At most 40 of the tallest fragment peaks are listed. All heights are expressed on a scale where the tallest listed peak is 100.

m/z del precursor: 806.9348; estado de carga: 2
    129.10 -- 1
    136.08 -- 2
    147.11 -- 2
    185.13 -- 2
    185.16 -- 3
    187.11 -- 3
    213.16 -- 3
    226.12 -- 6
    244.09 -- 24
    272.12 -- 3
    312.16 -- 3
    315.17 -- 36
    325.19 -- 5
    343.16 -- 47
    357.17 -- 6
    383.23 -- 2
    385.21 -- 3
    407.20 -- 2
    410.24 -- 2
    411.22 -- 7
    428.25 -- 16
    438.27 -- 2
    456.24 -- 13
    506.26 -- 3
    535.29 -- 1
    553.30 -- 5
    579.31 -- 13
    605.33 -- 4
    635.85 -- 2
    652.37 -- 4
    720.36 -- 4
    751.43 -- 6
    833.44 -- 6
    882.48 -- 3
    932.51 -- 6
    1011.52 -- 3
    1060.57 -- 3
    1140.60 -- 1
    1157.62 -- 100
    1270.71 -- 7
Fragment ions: 147.11 is y1 +K, 407.20 is y3 +ME, 506.26 is y4 +V, 605.33 is y5 +V, 720.36 is y6 +D, 833.44 is y7 +L, 932.51 is y8 +V, 1060.57 is y9 +Q, 1157.62 is y10 +P, 579.31 is y10²⁺, 1270.71 is y11 +I, 635.85 is y11²⁺, 244.09 is b3 +AGD, 343.16 is b4 +V, 456.24 is b5 +I, 553.30 is b6 +P, 129.10 is y1-H2O, 1140.60 is y10-NH3, 535.29 is b6-H2O, 315.17 is a4, 428.25 is a5, 185.16 is int VI-CO, 213.16 is int VI, 226.12 is int PQ, 272.12 is int GDV, 325.19 is int PQV, 385.21 is int GDVI, 438.27 is int VIPQ, 652.37 is int PQVLDV
Candidates:
1) AGDVIPQVLDVVMEK [high]
Mods: none
Explained intensity: 90%
Order taken from the database: A1-D3, M13-E14

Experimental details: Enzyme: trypsin. Fragmentation was carried out by HCD, with Orbitrap Exploris 480 as the instrument.